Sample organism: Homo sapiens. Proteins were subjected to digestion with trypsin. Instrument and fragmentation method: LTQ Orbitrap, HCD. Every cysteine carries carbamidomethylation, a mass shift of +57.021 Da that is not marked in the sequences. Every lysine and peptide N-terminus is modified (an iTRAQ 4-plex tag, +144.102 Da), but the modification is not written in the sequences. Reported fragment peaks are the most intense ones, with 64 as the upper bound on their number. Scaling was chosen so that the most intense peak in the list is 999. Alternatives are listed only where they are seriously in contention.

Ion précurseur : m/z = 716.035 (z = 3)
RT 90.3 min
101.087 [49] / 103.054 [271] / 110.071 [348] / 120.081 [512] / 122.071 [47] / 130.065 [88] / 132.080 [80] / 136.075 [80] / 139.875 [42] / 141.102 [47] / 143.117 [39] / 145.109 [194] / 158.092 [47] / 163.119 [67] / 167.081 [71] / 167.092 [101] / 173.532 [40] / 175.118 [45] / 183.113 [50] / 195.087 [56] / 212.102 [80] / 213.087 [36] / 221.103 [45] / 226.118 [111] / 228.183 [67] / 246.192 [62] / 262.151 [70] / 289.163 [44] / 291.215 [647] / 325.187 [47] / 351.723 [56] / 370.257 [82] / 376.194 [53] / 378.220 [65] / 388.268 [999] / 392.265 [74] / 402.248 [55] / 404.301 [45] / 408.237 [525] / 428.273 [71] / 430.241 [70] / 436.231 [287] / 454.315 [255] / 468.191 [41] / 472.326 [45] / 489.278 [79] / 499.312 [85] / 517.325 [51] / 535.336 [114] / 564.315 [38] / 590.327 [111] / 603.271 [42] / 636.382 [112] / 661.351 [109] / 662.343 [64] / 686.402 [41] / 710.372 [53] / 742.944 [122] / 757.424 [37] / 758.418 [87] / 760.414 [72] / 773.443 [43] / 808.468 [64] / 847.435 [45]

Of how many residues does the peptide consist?
The peptide has 16 residues.

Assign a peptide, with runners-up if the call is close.
SGFPQVSMFFTHTFPK, probability 99%

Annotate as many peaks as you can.
- 291.215: y1+
- 388.268: y2+
- 535.336: y3+
- 636.382: y4+
- 773.443: y5+
- 289.163: b2+
- 436.231: b3+
- 760.414: b6+
- 847.435: b7+
- 370.257: y2-H2O+
- 517.325: y3-H2O+
- 378.220: y5-H2O++
- 408.237: a3+
- 226.118: internal PQ
- 325.187: internal PQV
- 110.071: Imm-H
- 120.081: Imm-F
- 145.109: whole tag

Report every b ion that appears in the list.
b2, b3, b6 and b7.

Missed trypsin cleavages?
No missed sites.

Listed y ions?
y1, y2, y3, y4 and y5.

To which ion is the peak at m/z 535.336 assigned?
m/z 535.336 is due to y3+, that is, the last 3 residues (FPK), charge 1+.